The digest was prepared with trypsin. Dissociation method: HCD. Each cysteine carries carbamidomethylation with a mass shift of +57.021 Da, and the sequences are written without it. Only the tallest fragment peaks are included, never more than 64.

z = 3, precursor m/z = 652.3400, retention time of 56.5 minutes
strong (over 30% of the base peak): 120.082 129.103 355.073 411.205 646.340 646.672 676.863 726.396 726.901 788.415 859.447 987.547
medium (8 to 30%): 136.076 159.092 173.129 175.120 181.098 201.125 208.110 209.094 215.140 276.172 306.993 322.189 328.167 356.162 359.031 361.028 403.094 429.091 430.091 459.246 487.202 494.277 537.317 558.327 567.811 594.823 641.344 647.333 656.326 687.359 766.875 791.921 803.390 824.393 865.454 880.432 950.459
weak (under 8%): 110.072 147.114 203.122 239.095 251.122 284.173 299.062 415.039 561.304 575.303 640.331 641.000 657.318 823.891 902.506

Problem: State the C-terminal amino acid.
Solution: Arginine, written R.

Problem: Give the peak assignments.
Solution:
m/z 175.120: y(1) +R
m/z 322.189: y(2) +F
m/z 459.246: y(3) +H
m/z 558.327: y(4) +V
m/z 687.359: y(5) +E
m/z 788.415: y(6) +T
m/z 859.447: y(7) +A
m/z 987.547: y(8) +K
m/z 494.277: y(8)^2+
m/z 567.811: y(9)^2+ +F
m/z 641.344: y(10)^2+ +F
m/z 676.863: y(11)^2+ +A
m/z 726.396: y(12)^2+ +V
m/z 791.921: y(13)^2+ +M
m/z 865.454: y(14)^2+ +F
m/z 208.110: b(2)-H2O
m/z 209.094: b(2)-NH3
m/z 356.162: b(3)-NH3
m/z 487.202: b(4)-NH3
m/z 656.326: b(6)-H2O
m/z 657.318: b(6)-NH3
m/z 803.390: b(7)-H2O
m/z 950.459: b(8)-H2O
m/z 575.303: b(10)-H2O^2+
m/z 646.340: precursor-H2O^3+
m/z 646.672: precursor-NH3^3+
m/z 276.172: internal FK
m/z 110.072: Imm-H
m/z 120.082: Imm-F
m/z 726.901: y(12)^2+ 13C

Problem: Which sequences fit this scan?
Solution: QPFMVAFFKATEVHFR [99%]

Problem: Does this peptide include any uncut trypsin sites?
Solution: The chain stayed uncut after K9, which makes 1.

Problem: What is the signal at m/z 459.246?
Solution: For m/z 459.246, the assignment is y(3): the last 3 residues (HFR), charge 1+.

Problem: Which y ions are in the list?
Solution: y1, y2, y3, y4, y5, y6, y7, y8, y9, y10, y11, y12, y13 and y14.